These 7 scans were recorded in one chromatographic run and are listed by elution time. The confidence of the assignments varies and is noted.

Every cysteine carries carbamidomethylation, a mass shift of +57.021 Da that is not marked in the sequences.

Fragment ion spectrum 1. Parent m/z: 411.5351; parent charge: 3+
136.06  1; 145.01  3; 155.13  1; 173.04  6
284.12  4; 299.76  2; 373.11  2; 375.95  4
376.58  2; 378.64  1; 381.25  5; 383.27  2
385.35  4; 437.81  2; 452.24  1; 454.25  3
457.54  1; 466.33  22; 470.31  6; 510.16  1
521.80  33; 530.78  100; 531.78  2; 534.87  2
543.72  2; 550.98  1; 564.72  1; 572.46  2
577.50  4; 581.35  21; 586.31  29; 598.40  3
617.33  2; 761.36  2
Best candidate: ATEGLYQAN(deam)HK
Chance of being right: 90%
Next best: ATEGLYQ(deam)ANHK, 5%
Chemical formula: C53H81N15O19
Peaks accounted for for the first candidate:
136.06  1 [unknown]; 145.01  3 [a2]; 155.13  1 [unknown]; 173.04  6 [b2]
284.12  4 [unknown]; 299.76  2 [unknown]; 373.11  2 [unknown]; 375.95  4 [unknown]
376.58  2 [unknown]; 378.64  1 [unknown]; 381.25  5 [unknown]; 383.27  2 [unknown]
385.35  4 [unknown]; 437.81  2 [unknown]; 452.24  1 [unknown]; 454.25  3 [b5-18]
457.54  1 [unknown]; 466.33  22 [y8(2+) or b9-18(2+)]; 470.31  6 [y4]; 510.16  1 [unknown]
521.80  33 [y9-18(2+)]; 530.78  100 [y9(2+)]; 531.78  2 [unknown]; 534.87  2 [unknown]
543.72  2 [b10(2+)]; 550.98  1 [unknown]; 564.72  1 [unknown]; 572.46  2 [y10-18(2+)]
577.50  4 [unknown]; 581.35  21 [y10(2+)]; 586.31  29 [unknown]; 598.40  3 [y5]
617.33  2 [b6-18]; 761.36  2 [y6]

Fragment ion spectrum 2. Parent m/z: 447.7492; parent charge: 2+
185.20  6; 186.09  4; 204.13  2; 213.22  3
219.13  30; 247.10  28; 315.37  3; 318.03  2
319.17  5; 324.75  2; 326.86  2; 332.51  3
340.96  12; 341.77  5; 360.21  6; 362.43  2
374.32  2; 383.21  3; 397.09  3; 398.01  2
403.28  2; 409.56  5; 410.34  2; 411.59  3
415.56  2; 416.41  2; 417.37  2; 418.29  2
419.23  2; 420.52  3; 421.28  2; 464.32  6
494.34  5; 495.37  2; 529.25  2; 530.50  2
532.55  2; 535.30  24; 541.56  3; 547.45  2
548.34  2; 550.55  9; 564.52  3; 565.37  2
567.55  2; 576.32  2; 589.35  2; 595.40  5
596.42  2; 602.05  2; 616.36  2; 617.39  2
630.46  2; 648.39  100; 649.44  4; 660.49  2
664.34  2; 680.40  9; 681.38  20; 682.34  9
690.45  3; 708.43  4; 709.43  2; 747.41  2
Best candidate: FVIATS(fo)TK
Chance of being right: 45%
Next best: FVIATST(fo)K, 30%; FVIAT(fo)STK, 15%
Peaks accounted for for the first candidate:
185.20  6 [unknown]; 186.09  4 [unknown]; 204.13  2 [unknown]; 213.22  3 [unknown]
219.13  30 [a2]; 247.10  28 [b2]; 315.37  3 [unknown]; 318.03  2 [unknown]
319.17  5 [unknown]; 324.75  2 [unknown]; 326.86  2 [unknown]; 332.51  3 [unknown]
340.96  12 [unknown]; 341.77  5 [unknown]; 360.21  6 [b3]; 362.43  2 [unknown]
374.32  2 [unknown]; 383.21  3 [unknown]; 397.09  3 [unknown]; 398.01  2 [unknown]
403.28  2 [a4]; 409.56  5 [unknown]; 410.34  2 [unknown]; 411.59  3 [unknown]
415.56  2 [unknown]; 416.41  2 [unknown]; 417.37  2 [unknown]; 418.29  2 [unknown]
419.23  2 [unknown]; 420.52  3 [unknown]; 421.28  2 [unknown]; 464.32  6 [y4]
494.34  5 [unknown]; 495.37  2 [unknown]; 529.25  2 [unknown]; 530.50  2 [unknown]
532.55  2 [unknown]; 535.30  24 [y5]; 541.56  3 [unknown]; 547.45  2 [unknown]
548.34  2 [unknown]; 550.55  9 [unknown]; 564.52  3 [unknown]; 565.37  2 [unknown]
567.55  2 [unknown]; 576.32  2 [unknown]; 589.35  2 [unknown]; 595.40  5 [unknown]
596.42  2 [unknown]; 602.05  2 [unknown]; 616.36  2 [unknown]; 617.39  2 [unknown]
630.46  2 [unknown]; 648.39  100 [y6]; 649.44  4 [y6 iso1]; 660.49  2 [unknown]
664.34  2 [unknown]; 680.40  9 [unknown]; 681.38  20 [unknown]; 682.34  9 [unknown]
690.45  3 [unknown]; 708.43  4 [unknown]; 709.43  2 [unknown]; 747.41  2 [y7]

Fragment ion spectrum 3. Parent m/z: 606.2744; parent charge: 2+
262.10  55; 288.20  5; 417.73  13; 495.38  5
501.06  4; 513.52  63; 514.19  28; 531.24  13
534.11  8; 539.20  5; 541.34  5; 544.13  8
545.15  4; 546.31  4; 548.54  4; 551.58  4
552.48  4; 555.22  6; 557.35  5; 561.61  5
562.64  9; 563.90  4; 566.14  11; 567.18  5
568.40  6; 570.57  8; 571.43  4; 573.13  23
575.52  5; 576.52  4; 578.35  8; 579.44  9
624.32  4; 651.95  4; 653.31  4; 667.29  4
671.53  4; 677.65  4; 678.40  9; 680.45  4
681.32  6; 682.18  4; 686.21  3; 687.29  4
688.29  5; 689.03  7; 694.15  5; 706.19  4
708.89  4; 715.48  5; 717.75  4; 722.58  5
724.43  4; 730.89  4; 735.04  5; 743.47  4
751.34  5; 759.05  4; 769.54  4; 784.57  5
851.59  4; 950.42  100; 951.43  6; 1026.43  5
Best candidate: no reliable match

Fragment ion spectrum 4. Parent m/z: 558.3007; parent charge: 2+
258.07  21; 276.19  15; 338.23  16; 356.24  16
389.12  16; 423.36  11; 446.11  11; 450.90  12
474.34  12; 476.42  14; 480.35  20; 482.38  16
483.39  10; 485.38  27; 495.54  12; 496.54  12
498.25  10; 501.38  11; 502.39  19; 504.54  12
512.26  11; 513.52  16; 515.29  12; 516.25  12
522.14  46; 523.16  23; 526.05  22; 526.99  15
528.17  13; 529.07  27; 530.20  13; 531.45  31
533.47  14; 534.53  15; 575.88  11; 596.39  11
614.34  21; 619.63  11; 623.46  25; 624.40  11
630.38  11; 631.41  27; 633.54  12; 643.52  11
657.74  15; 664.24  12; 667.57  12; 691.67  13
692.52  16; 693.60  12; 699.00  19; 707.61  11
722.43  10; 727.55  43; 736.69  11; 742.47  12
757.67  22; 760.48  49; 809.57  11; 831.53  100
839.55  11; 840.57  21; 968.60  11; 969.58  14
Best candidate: (fo)-GAKAEEILEK
Chance of being right: 85%
Next best: another sequence or form, 15%
Chemical formula: C48H82N12O18
Peaks accounted for:
258.07  21 [unknown]; 276.19  15 [y2]; 338.23  16 [b4-18]; 356.24  16 [b4]
389.12  16 [unknown]; 423.36  11 [unknown]; 446.11  11 [unknown]; 450.90  12 [unknown]
474.34  12 [unknown]; 476.42  14 [unknown]; 480.35  20 [y8(2+)]; 482.38  16 [unknown]
483.39  10 [unknown]; 485.38  27 [b5 or y4-17]; 495.54  12 [unknown]; 496.54  12 [unknown]
498.25  10 [unknown]; 501.38  11 [unknown]; 502.39  19 [y4]; 504.54  12 [unknown]
512.26  11 [unknown]; 513.52  16 [unknown]; 515.29  12 [unknown]; 516.25  12 [unknown]
522.14  46 [unknown]; 523.16  23 [unknown]; 526.05  22 [unknown]; 526.99  15 [unknown]
528.17  13 [unknown]; 529.07  27 [unknown]; 530.20  13 [unknown]; 531.45  31 [unknown]
533.47  14 [unknown]; 534.53  15 [unknown]; 575.88  11 [unknown]; 596.39  11 [unknown]
614.34  21 [b6]; 619.63  11 [unknown]; 623.46  25 [unknown]; 624.40  11 [unknown]
630.38  11 [unknown]; 631.41  27 [y5]; 633.54  12 [unknown]; 643.52  11 [unknown]
657.74  15 [unknown]; 664.24  12 [unknown]; 667.57  12 [unknown]; 691.67  13 [unknown]
692.52  16 [unknown]; 693.60  12 [unknown]; 699.00  19 [unknown]; 707.61  11 [unknown]
722.43  10 [unknown]; 727.55  43 [b7]; 736.69  11 [unknown]; 742.47  12 [y6-18]
757.67  22 [unknown]; 760.48  49 [y6]; 809.57  11 [unknown]; 831.53  100 [y7]
839.55  11 [unknown]; 840.57  21 [b8]; 968.60  11 [unknown]; 969.58  14 [b9]

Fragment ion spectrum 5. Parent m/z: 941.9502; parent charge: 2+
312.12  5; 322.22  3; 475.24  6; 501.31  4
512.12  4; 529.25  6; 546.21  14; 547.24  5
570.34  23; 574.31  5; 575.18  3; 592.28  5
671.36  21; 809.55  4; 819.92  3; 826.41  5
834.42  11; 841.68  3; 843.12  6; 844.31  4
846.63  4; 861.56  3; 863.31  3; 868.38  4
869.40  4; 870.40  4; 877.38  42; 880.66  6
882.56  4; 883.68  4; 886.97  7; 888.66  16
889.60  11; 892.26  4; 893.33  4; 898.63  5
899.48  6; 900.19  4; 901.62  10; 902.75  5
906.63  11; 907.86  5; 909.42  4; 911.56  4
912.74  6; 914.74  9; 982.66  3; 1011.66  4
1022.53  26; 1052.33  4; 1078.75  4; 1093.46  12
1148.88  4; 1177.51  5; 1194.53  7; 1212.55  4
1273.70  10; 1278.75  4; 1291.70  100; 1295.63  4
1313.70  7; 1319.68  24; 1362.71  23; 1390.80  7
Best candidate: (fo)-NNTYAPTATSYTPNLAR
Chance of being right: 60%
Next best: NNT(fo)YAPTATSYTPNLAR, 20%; another sequence or form, 20%
Peaks accounted for for the first candidate:
312.12  5 [unknown]; 322.22  3 [unknown]; 475.24  6 [unknown]; 501.31  4 [unknown]
512.12  4 [unknown]; 529.25  6 [unknown]; 546.21  14 [unknown]; 547.24  5 [unknown]
570.34  23 [y5]; 574.31  5 [b5-18]; 575.18  3 [unknown]; 592.28  5 [b5]
671.36  21 [y6]; 809.55  4 [unknown]; 819.92  3 [unknown]; 826.41  5 [unknown]
834.42  11 [y7]; 841.68  3 [unknown]; 843.12  6 [unknown]; 844.31  4 [unknown]
846.63  4 [unknown]; 861.56  3 [unknown]; 863.31  3 [unknown]; 868.38  4 [unknown]
869.40  4 [unknown]; 870.40  4 [unknown]; 877.38  42 [unknown]; 880.66  6 [unknown]
882.56  4 [unknown]; 883.68  4 [unknown]; 886.97  7 [unknown]; 888.66  16 [unknown]
889.60  11 [unknown]; 892.26  4 [unknown]; 893.33  4 [unknown]; 898.63  5 [unknown]
899.48  6 [unknown]; 900.19  4 [unknown]; 901.62  10 [unknown]; 902.75  5 [unknown]
906.63  11 [unknown]; 907.86  5 [unknown]; 909.42  4 [unknown]; 911.56  4 [unknown]
912.74  6 [unknown]; 914.74  9 [unknown]; 982.66  3 [unknown]; 1011.66  4 [unknown]
1022.53  26 [y9]; 1052.33  4 [unknown]; 1078.75  4 [unknown]; 1093.46  12 [y10]
1148.88  4 [unknown]; 1177.51  5 [y11-17]; 1194.53  7 [unknown]; 1212.55  4 [b11]
1273.70  10 [y12-18]; 1278.75  4 [unknown]; 1291.70  100 [y12]; 1295.63  4 [b12-18]
1313.70  7 [b12]; 1319.68  24 [unknown]; 1362.71  23 [y13]; 1390.80  7 [unknown]

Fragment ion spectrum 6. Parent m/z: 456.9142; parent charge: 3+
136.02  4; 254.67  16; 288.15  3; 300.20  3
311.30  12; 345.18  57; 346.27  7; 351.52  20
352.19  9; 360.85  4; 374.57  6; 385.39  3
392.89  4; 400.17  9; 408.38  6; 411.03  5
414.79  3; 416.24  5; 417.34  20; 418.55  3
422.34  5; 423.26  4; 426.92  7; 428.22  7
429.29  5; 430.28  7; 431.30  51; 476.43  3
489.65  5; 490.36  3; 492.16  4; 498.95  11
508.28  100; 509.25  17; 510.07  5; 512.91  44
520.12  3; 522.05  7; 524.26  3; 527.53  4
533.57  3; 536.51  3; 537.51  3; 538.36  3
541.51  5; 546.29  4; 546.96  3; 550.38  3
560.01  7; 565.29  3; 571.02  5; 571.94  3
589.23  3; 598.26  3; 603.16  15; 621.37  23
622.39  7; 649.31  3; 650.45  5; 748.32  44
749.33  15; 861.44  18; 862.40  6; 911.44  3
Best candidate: (fo)-LHPDGTVLYGLR
Chance of being right: 55%
Next best: LHPDGT(fo)VLYGLR, 30%
Peaks accounted for for the first candidate:
136.02  4 [imm(Y)]; 254.67  16 [y4(2+)]; 288.15  3 [y2]; 300.20  3 [unknown]
311.30  12 [y5(2+)]; 345.18  57 [y3]; 346.27  7 [unknown]; 351.52  20 [unknown]
352.19  9 [y6-17(2+) or y6-18(2+)]; 360.85  4 [y6(2+)]; 374.57  6 [unknown]; 385.39  3 [unknown]
392.89  4 [unknown]; 400.17  9 [unknown]; 408.38  6 [unknown]; 411.03  5 [unknown]
414.79  3 [unknown]; 416.24  5 [unknown]; 417.34  20 [unknown]; 418.55  3 [unknown]
422.34  5 [unknown]; 423.26  4 [unknown]; 426.92  7 [unknown]; 428.22  7 [unknown]
429.29  5 [unknown]; 430.28  7 [unknown]; 431.30  51 [b8(2+)]; 476.43  3 [unknown]
489.65  5 [unknown]; 490.36  3 [unknown]; 492.16  4 [unknown]; 498.95  11 [unknown]
508.28  100 [y4]; 509.25  17 [y4 iso1]; 510.07  5 [unknown]; 512.91  44 [b9(2+)]
520.12  3 [unknown]; 522.05  7 [unknown]; 524.26  3 [unknown]; 527.53  4 [unknown]
533.57  3 [unknown]; 536.51  3 [unknown]; 537.51  3 [unknown]; 538.36  3 [unknown]
541.51  5 [unknown]; 546.29  4 [unknown]; 546.96  3 [unknown]; 550.38  3 [unknown]
560.01  7 [unknown]; 565.29  3 [unknown]; 571.02  5 [unknown]; 571.94  3 [unknown]
589.23  3 [unknown]; 598.26  3 [unknown]; 603.16  15 [unknown]; 621.37  23 [y5]
622.39  7 [y5 iso1]; 649.31  3 [b6]; 650.45  5 [unknown]; 748.32  44 [b7]
749.33  15 [b7 iso1]; 861.44  18 [b8]; 862.40  6 [b8 iso1]; 911.44  3 [unknown]

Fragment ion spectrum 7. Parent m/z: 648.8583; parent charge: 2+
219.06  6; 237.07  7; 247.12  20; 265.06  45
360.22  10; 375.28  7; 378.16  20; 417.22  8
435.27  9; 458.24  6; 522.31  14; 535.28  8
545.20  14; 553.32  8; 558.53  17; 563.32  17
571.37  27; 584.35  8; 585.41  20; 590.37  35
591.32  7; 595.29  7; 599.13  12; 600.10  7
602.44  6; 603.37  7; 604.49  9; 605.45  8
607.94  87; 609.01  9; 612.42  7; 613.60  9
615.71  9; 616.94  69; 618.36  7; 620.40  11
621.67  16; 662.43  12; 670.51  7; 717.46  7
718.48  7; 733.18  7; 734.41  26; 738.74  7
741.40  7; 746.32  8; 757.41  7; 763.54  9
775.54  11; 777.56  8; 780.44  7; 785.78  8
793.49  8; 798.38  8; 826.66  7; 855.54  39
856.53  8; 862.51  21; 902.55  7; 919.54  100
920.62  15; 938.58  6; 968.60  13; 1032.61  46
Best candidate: (fo)-VHIGQVIM(ox)SIR
Chance of being right: 45%
Next best: (fo)-VHLGQVIM(ox)SIR, 45%; another sequence or form, 10%
Peaks accounted for for the first candidate:
219.06  6 [unknown]; 237.07  7 [a2]; 247.12  20 [b2-18]; 265.06  45 [b2]
360.22  10 [b3-18]; 375.28  7 [y3]; 378.16  20 [b3]; 417.22  8 [b4-18]
435.27  9 [b4]; 458.24  6 [unknown]; 522.31  14 [y4]; 535.28  8 [unknown]
545.20  14 [unknown]; 553.32  8 [unknown]; 558.53  17 [unknown]; 563.32  17 [b5]
571.37  27 [unknown]; 584.35  8 [unknown]; 585.41  20 [y10(2+)]; 590.37  35 [unknown]
591.32  7 [unknown]; 595.29  7 [unknown]; 599.13  12 [unknown]; 600.10  7 [unknown]
602.44  6 [unknown]; 603.37  7 [unknown]; 604.49  9 [unknown]; 605.45  8 [unknown]
607.94  87 [unknown]; 609.01  9 [unknown]; 612.42  7 [unknown]; 613.60  9 [unknown]
615.71  9 [unknown]; 616.94  69 [unknown]; 618.36  7 [y5-17]; 620.40  11 [unknown]
621.67  16 [unknown]; 662.43  12 [b6]; 670.51  7 [unknown]; 717.46  7 [y6-17]
718.48  7 [unknown]; 733.18  7 [unknown]; 734.41  26 [y6]; 738.74  7 [unknown]
741.40  7 [unknown]; 746.32  8 [unknown]; 757.41  7 [b7-18]; 763.54  9 [unknown]
775.54  11 [b7]; 777.56  8 [unknown]; 780.44  7 [unknown]; 785.78  8 [unknown]
793.49  8 [unknown]; 798.38  8 [unknown]; 826.66  7 [unknown]; 855.54  39 [unknown]
856.53  8 [unknown]; 862.51  21 [y7]; 902.55  7 [y8-17]; 919.54  100 [y8]
920.62  15 [y8 iso1]; 938.58  6 [unknown]; 968.60  13 [unknown]; 1032.61  46 [y9]

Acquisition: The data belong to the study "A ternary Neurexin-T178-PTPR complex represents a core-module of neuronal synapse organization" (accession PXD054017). Organisms in this study: Mus musculus and Rattus norvegicus. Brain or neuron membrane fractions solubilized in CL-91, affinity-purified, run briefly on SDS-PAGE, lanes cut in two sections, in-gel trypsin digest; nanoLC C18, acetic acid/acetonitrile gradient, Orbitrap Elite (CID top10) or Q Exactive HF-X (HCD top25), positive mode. Conditions of this sample: material: brain membrane fraction; treatment: affinity purification with anti-GBRG2; method: Orbitrap Elite, CID top10. Protease: trypsin. Fragment m/z values are accurate only to about 0.5.